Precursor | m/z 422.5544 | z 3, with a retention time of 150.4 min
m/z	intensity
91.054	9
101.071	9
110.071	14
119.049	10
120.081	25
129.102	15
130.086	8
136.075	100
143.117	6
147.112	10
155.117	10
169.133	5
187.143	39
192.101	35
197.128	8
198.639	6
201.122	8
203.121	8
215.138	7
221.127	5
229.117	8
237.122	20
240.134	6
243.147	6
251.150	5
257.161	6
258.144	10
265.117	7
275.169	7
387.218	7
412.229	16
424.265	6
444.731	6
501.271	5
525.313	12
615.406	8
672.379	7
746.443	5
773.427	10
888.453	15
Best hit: YTLDTFLHQK
Probability correct: 0.99
Intensity explained: 75%
Cleavages seen: 8 of 9
From protein: A-kinase anchor protein 11 (AKAP11, Q9UKA4)
Location: 154-163
Observed mass: 1264.641 Da
Order not fixed by the main ion series: Y1-T2
Annotation: y1+ +K (147.112), y2+ +Q (275.169), y3+ +H (412.229), y4+ +L (525.313), y5+ +F (672.379), y6+ +T (773.427), y6++ (387.218), y7+ +D (888.453), y7++ (444.731), y8++ +L (501.271), b2+ +YT (265.117), y1-H2O+ (129.102), y1-NH3+ (130.086), y2-H2O+ (257.161), y2-NH3+ (258.144), a2+ (237.122), TL-CO internal (187.143), TL-H2O internal (197.128), LD-CO internal (201.122), TL internal (215.138), LD internal (229.117), LH internal (251.150), immonium Q (101.071), immonium H (110.071), immonium F (120.081), immonium Y (136.075)

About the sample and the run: The sample comes from Homo sapiens. Experimental condition: material: glioblastoma cell line cells. Fragmentation technique: HCD.